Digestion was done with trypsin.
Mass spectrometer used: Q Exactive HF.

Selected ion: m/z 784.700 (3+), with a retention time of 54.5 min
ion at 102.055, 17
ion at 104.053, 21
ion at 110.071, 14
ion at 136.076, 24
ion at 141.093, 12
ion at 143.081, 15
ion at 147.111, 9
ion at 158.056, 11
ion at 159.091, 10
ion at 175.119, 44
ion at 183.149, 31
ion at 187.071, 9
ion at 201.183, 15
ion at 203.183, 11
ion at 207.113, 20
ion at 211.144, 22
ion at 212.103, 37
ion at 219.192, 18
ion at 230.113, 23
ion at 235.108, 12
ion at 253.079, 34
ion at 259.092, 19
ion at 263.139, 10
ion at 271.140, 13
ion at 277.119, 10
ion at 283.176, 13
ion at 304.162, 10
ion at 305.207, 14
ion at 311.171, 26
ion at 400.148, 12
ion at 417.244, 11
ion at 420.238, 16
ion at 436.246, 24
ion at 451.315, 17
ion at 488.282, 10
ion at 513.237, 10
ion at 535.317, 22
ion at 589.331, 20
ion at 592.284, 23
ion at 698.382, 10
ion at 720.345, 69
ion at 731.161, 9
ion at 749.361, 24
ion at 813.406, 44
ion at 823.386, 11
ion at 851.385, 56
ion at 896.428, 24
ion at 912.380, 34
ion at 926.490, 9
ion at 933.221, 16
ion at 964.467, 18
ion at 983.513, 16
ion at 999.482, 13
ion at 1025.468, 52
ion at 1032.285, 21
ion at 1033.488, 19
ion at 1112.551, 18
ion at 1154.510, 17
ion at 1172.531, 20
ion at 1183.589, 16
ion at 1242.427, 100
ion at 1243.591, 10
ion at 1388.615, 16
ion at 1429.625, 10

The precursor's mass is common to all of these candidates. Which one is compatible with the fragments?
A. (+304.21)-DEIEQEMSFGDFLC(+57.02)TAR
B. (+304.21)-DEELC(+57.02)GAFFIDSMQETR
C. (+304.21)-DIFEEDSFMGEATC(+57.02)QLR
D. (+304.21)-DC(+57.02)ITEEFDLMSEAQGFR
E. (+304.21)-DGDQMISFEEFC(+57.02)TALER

Answer: E
Matches (b and y ions) = 2 for A, 2 for B, 2 for C, 3 for D and 16 for E.

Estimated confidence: 99%
Matched peaks: imm E = 102.06; imm M = 104.05; y1 = 175.12; y2 = 304.16; y3 = 417.24; b1 = 420.24; y4 = 488.28; y8^2+ = 513.24; y5 = 589.33; b3 = 592.28; b4 = 720.35; y6 = 749.36; a5 = 823.39; b5 = 851.39; y7 = 896.43; b6 = 964.47; y8 = 1025.47; b7-H2O = 1033.49; y9 = 1154.51; y11 = 1388.62